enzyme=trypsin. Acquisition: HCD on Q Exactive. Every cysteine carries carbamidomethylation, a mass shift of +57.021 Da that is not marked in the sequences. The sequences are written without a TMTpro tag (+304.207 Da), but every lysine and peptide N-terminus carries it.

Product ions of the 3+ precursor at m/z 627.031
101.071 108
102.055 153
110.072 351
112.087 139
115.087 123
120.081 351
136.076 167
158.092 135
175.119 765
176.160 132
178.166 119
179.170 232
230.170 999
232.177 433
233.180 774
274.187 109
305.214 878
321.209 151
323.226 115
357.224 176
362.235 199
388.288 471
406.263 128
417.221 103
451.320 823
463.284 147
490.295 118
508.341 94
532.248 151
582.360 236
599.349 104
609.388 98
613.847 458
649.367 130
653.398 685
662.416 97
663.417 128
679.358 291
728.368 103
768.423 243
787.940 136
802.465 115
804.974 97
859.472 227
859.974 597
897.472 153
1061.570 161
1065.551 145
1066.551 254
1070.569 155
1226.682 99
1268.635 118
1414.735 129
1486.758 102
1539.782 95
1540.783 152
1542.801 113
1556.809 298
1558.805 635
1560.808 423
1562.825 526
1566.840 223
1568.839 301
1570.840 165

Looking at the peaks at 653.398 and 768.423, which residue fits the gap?
Gap 115.025: aspartate (D), residue mass 115.027.

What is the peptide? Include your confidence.
GTSKEDAMK
Certainty: very strong, 99%

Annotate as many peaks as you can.
305.21 is whole tag | 451.32 is y1+ | 653.40 is y3+ | 613.85 is b6++ | 768.42 is y4+ | 582.36 is y2+ | 362.24 is b1+ | 102.06 is imm E | 897.47 is y5+ | 463.28 is b2+ | 649.37 is b7++ | 1226.68 is b6+

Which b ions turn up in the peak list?
b1, b2, b6 and b7.

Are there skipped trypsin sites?
1 left uncut: after K4.

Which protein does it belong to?
Acyl-CoA-binding protein (DBI, P07108), residues 64 to 72.

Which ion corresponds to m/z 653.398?
The ion observed at m/z 653.398 is y3+. It represents the last 3 residues (AMK), charge 1+.